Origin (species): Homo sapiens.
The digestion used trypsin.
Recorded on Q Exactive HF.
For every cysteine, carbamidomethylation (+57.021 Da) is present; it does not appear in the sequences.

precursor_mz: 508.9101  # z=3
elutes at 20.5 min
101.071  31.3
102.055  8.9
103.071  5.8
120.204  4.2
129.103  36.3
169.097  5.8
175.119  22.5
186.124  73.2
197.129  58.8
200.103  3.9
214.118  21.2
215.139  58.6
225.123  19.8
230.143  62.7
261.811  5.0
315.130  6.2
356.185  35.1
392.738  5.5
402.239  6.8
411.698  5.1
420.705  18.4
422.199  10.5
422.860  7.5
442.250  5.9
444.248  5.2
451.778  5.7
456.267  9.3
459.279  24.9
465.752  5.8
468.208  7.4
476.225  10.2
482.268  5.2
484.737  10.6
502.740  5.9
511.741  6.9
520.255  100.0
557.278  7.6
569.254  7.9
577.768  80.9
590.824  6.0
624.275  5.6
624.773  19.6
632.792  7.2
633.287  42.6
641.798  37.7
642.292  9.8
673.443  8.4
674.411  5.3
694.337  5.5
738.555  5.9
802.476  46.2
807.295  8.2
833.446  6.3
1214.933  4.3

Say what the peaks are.
m/z 101.071: immonium Q
m/z 102.055: a1
m/z 175.119: y1
m/z 200.103: int AQ
m/z 215.139: a2
m/z 225.123: b2-H2O
m/z 230.143: y4++
m/z 315.130: int QDA
m/z 356.185: y6++
m/z 411.698: y7-H2O++
m/z 420.705: y7++
m/z 442.250: y4-NH3
m/z 459.279: y4
m/z 468.208: b4-H2O
m/z 476.225: y8-NH3++
m/z 484.737: y8++
m/z 511.741: y9-NH3++
m/z 520.255: y9++
m/z 557.278: y5-NH3
m/z 577.768: y10++
m/z 632.792: y11-H2O++
m/z 633.287: y11-NH3++
m/z 641.798: y11++
m/z 694.337: y6-NH3

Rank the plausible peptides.
ELQDAQEHDARGR, very strong, 99%

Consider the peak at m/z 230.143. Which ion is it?
The signal at m/z 230.143 is annotated y4++: the last 4 residues (ARGR), charge 2+.

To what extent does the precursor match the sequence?
Calculated m/z: 508.9098; error: +0.5 ppm.